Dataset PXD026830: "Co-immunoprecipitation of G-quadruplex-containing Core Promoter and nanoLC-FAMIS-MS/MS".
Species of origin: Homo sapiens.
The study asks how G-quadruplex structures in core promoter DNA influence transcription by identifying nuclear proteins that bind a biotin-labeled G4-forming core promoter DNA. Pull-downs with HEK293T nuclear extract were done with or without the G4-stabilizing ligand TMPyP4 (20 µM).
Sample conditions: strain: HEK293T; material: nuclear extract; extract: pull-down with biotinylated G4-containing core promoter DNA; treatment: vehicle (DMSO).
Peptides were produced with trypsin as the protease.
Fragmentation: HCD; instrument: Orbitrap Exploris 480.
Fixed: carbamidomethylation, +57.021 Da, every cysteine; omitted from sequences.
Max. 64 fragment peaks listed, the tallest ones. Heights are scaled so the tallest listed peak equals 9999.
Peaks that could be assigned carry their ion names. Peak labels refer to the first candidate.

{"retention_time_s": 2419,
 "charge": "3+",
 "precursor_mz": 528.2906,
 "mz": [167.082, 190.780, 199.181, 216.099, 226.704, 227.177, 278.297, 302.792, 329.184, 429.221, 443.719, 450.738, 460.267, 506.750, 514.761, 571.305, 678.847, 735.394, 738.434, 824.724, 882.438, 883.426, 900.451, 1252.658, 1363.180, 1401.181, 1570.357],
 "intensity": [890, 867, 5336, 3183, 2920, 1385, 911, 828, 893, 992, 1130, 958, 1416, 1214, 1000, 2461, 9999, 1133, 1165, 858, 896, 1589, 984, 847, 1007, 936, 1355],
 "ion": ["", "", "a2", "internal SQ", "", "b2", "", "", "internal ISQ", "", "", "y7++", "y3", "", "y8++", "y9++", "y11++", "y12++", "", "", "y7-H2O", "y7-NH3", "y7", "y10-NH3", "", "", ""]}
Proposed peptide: LISQIQPEVDRER
Probability correct: 0.99
Molecular formula: C67H115N21O23
Calculated mass: 1581.8475 Da
Error: +1.6 ppm
Explained intensity: 68%
Cleavages seen: 6 of 12
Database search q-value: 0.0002
Protein: Lymphoid-specific helicase (HELLS, Q9NRZ9)
Residues: 531-543
Taxon: Homo sapiens
Order not shown by the fragments: S3-Q4, P7-D10, R11-R13